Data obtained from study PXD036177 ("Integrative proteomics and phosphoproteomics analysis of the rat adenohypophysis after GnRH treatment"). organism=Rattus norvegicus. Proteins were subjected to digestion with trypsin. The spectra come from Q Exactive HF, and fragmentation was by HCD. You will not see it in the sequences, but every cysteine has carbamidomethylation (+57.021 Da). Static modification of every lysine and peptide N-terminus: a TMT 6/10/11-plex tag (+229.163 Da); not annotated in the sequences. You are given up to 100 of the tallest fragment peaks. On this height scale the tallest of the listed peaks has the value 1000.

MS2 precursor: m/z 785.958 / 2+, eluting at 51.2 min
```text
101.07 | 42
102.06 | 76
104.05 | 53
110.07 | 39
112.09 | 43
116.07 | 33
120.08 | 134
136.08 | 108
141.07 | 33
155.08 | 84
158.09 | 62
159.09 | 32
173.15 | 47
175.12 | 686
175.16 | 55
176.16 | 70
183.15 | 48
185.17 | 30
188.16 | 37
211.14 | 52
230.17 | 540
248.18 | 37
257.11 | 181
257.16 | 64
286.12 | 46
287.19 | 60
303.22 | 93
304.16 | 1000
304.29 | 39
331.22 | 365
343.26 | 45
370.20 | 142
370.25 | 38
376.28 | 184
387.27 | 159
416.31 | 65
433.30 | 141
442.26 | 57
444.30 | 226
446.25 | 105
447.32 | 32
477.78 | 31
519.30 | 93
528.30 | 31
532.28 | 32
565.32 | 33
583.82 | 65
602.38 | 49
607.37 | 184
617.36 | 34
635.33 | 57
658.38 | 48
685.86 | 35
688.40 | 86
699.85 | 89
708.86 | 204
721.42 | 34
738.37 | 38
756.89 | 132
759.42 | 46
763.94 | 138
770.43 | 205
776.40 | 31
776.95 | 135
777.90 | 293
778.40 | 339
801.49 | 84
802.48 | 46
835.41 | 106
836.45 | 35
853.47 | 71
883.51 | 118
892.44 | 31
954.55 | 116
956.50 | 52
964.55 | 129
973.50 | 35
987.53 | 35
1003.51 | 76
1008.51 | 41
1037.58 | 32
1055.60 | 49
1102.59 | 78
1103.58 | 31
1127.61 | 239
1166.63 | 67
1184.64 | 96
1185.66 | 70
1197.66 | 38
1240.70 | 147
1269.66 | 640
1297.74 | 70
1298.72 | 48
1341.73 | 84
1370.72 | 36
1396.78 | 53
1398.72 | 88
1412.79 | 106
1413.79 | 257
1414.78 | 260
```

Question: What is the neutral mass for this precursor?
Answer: 1569.901 Da, which is the difference m/z − 1.00728 multiplied by 2.

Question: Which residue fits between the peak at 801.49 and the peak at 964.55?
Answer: Peak-to-peak difference 163.06; matches tyrosine (Y), residue mass 163.06.

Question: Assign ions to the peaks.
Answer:
175.12,y1
387.27,y3
617.36,y5
688.40,y6
801.49,y7
964.55,y8
1127.61,y9
1240.70,y10
331.22,b1
444.30,b2
607.37,b3
770.43,b4
883.51,b5
954.55,b6
1055.60,b7
1184.64,b8
158.09,y1-NH3
257.16,y2-NH3
370.25,y3-NH3
1037.58,b7-H2O
1166.63,b8-H2O
303.22,a1
416.31,a2
776.95,p-H2O^2
102.06,immonium E
112.09,immonium R-NH3
136.08,immonium Y
230.17,tag ion

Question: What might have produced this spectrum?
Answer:
#1 TIYYLATELVR (99%)

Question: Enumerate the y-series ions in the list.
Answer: y1, y3, y5, y6, y7, y8, y9 and y10.